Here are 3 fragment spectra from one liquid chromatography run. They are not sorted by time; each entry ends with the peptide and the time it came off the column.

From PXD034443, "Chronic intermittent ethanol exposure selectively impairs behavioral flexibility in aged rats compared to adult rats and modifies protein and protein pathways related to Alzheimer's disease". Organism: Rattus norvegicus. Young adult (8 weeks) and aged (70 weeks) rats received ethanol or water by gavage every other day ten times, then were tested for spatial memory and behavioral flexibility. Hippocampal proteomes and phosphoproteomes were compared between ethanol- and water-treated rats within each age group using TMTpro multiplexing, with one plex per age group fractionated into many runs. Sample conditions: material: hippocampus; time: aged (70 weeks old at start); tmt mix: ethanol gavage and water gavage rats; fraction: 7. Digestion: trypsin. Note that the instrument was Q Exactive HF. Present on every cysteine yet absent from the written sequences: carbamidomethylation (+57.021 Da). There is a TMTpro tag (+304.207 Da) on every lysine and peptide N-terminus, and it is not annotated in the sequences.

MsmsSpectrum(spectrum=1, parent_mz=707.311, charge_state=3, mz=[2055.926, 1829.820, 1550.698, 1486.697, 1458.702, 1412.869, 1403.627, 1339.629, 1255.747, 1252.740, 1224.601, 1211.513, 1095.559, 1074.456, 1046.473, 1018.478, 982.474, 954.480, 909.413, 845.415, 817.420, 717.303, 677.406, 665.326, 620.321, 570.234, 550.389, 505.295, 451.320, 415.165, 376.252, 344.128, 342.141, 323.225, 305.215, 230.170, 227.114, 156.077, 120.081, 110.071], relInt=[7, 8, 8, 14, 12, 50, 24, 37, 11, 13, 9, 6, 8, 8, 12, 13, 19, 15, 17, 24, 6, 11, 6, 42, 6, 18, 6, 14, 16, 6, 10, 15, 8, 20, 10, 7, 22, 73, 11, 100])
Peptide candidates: {"AECPM(ox)HLEDFPMDAH": "highly likely", "AECP(ox)MHLEDFPMDAH": "less likely"}
Same sequence; the site is what is uncertain.
Identified fragments for the first candidate:
mz,ion
156.077,y1 +H
227.114,y2 +A
342.141,y3 +D
570.234,y5 +PM
717.303,y6 +F
1074.456,y9 +LED
1211.513,y10 +H
376.252,b1 +A
505.295,b2 +E
665.326,b3 +C
909.413,b5 +PM(ox)
1046.473,b6 +H
1403.627,b9 +LED
1550.698,b10 +F
845.415,b5-CH4SO
982.474,b6-CH4SO
1095.559,b7-CH4SO
1224.601,b8-CH4SO
1339.629,b9-CH4SO
1486.697,b10-CH4SO
1829.820,b13-CH4SO
1018.478,a6
344.128,internal-PMD
415.165,internal-PMDA
110.071,Imm-H
120.081,Imm-F
305.215,cleaved tag
RT (min): 52.8

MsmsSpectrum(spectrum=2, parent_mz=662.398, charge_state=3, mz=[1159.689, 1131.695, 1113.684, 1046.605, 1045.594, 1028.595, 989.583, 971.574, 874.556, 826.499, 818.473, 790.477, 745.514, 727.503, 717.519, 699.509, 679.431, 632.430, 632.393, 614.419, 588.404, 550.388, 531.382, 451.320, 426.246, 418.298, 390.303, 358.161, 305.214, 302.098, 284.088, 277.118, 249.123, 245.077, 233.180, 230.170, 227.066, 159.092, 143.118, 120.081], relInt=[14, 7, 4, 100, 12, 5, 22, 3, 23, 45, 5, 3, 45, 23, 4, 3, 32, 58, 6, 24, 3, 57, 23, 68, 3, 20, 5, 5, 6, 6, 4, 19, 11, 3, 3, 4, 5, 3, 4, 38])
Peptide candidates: {"ILTIEDGIFEVK": "almost certain"}
Identified fragments:
mz,ion
451.320,y1 +K
550.388,y2 +V
679.431,y3 +E
826.499,y4 +F
418.298,b1 +I
531.382,b2 +L
632.430,b3 +T
745.514,b4 +I
874.556,b5 +E
989.583,b6 +D
1046.605,b7 +G
1159.689,b8 +I
614.419,b3-H2O
727.503,b4-H2O
971.574,b6-H2O
1028.595,b7-H2O
390.303,a1
717.519,a4
1131.695,a8
227.066,internal-ED-H2O
245.077,internal-ED
249.123,internal-FE-CO
277.118,internal-FE
284.088,internal-EDG-H2O
302.098,internal-EDG
358.161,internal-IED
120.081,Imm-F
305.214,cleaved tag
RT (min): 97.2

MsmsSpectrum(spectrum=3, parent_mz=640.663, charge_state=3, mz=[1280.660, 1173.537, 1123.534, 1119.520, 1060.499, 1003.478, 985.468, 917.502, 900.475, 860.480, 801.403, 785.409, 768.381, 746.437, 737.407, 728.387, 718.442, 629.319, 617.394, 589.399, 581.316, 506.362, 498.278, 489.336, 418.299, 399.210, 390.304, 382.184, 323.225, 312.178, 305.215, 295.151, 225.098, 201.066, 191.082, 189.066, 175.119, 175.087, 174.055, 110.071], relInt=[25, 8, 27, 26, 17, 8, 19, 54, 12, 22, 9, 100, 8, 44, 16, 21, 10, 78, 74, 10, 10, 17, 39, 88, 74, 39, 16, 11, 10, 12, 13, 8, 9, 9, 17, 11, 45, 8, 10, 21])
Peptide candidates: {"LAQENGW(diox)GVMVSHR": "highly likely"}
Identified fragments:
mz,ion
175.119,y1 +R
312.178,y2 +H
399.210,y3 +S
498.278,y4 +V
629.319,y5 +M
728.387,y6 +V
785.409,y7 +G
1003.478,y8 +W(diox)
1060.499,y9 +G
418.299,b1 +L
489.336,b2 +A
617.394,b3 +Q
746.437,b4 +E
860.480,b5 +N
917.502,b6 +G
295.151,y2-NH3
382.184,y3-NH3
768.381,y7-NH3
985.468,y8-H2O
900.475,b6-NH3
390.304,a1
589.399,a3
718.442,a4
225.098,internal-SH
110.071,Imm-H
305.215,cleaved tag
RT (min): 56.5